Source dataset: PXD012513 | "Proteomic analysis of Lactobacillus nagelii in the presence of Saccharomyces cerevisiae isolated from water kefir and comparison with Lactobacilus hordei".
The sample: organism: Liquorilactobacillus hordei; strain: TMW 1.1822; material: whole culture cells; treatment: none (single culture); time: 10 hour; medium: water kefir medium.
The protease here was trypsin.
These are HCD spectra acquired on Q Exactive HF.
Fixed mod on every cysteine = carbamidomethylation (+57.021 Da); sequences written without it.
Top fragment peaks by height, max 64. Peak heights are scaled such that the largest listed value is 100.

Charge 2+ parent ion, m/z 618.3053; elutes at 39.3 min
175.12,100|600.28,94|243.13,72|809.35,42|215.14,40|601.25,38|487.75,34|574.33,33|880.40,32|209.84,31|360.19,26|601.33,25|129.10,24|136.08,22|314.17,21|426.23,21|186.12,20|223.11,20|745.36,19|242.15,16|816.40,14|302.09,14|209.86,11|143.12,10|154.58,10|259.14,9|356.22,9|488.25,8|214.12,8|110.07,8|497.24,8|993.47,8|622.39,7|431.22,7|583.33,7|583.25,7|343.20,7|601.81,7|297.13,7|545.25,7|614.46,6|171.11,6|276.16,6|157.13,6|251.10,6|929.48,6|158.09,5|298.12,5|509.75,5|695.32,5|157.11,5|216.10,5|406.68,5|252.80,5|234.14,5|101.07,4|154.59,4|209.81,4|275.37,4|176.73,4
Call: LELAGGQSTGM(ox)R
Confidence in the match: 90%
Also possible: none found
Modified residues: oxidation on M11
Molecular formula: C49H86N16O19S
Share of listed intensity explained: 41%
Cleavages seen: 5 of 11
Species: Liquorilactobacillus hordei
Neutral mass: 1234.596 Da
Residues the ladder does not order: L1-E2, Q7-M11
Fragment ions: {"101.07": "imm. Q", "157.11": "y1-H2O", "158.09": "y1-NH3", "175.12": "y1", "215.14": "a2", "242.15": "int LAG", "243.13": "b2", "314.17": "int ELA", "356.22": "b3", "497.24": "y10++", "695.32": "y6", "745.36": "y8-CH4SO", "809.35": "y8", "816.40": "y9-CH4SO", "880.40": "y9", "929.48": "y10-CH4SO", "993.47": "y10"}